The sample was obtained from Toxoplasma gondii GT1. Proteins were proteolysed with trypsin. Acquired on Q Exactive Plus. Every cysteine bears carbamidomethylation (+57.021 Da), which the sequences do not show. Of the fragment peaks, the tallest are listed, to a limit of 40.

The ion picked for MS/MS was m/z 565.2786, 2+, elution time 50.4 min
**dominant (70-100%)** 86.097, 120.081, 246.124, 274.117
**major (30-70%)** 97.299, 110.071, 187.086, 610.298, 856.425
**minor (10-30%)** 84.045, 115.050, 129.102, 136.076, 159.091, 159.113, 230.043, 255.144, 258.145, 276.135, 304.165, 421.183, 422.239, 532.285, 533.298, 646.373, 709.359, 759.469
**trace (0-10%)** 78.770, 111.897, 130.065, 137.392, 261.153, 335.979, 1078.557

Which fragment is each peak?
- a2, 246.12
- b2, 274.12
- imm(F), 120.08
- y7, 856.43
- y5, 610.30
- y2-NH3, 258.15
- y1-H2O, 129.10
- y6, 709.36
- int. FVG, 304.17
- imm(W), 159.09
- y3, 422.24
- imm(Q-NH3), 84.05
- int. FQ, 276.14
- b3, 421.18

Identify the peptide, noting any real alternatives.
SWFVGMFQK
Conf.: very strong, 99%

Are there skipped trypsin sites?
It has none.